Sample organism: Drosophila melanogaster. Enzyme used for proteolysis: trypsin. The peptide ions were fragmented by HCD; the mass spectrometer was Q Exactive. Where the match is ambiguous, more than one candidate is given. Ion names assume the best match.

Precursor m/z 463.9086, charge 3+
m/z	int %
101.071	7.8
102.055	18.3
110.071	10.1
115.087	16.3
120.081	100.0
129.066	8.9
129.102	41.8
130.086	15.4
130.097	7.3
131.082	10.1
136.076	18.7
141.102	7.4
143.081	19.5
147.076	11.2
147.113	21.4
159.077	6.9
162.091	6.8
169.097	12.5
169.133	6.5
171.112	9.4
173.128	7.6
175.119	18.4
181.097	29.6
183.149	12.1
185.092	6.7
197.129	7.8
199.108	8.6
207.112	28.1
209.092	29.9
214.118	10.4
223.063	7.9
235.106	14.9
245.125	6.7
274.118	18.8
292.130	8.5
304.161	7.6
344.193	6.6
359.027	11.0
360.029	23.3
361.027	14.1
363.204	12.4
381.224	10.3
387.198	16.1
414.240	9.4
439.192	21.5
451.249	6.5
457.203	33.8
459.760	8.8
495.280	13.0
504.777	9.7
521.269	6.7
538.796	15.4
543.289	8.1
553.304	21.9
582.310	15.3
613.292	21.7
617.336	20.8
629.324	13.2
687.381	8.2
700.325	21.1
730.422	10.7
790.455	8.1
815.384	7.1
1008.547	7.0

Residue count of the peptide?
The peptide has 12 residues.

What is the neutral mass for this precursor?
It is 1388.704 Da, since (m/z − 1.00728) × 3 gives that value.

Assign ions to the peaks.
imm. Q 101.071, a1 102.055, y1-H2O 129.102, y1-NH3 130.086, imm. Y 136.076, y2-NH3++ 147.076, y1 147.113, a2 199.108, b2-H2O 209.092, y7-NH3++ 451.249, y7++ 459.760, y8++ 495.280, y4 521.269, y9++ 538.796, y10++ 582.310, b11-H2O++ 613.292, y6 790.455

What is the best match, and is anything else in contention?
EPSSAQLRPNYK
Estimated confidence: high
Other candidates: -

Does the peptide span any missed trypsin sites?
None.